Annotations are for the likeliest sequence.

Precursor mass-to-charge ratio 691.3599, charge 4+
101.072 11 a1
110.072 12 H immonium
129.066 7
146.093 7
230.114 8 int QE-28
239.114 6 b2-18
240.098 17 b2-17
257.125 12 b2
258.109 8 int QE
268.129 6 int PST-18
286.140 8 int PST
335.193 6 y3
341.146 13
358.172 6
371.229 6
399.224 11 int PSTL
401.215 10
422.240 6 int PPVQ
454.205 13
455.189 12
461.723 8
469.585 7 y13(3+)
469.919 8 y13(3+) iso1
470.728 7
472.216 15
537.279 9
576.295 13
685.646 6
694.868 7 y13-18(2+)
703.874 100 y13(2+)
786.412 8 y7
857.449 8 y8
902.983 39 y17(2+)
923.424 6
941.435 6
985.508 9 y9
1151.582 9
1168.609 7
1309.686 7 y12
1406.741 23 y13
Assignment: QQSKQETKPSTLPPVQQANSLHTSK (confidence 0.90)
Molecular formula: C117H196N36O41
Precursor mass error: -9.2 ppm
Protein match: Uncharacterized protein C20orf96 (C20orf96, Q9NUD7)
Measured neutral mass: 2761.410 Da
Order not shown by the fragments: S3-K8, P9-L12, P14-Q16, N19-H22, T23-K25

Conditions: Species of origin: Homo sapiens. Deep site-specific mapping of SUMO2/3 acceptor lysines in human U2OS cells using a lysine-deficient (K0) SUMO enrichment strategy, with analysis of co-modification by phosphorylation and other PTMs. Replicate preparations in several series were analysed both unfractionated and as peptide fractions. Recorded for this sample: strain: U2OS; material: cells; method: Q Exactive HF; fraction: F4. Ions fragmented via HCD.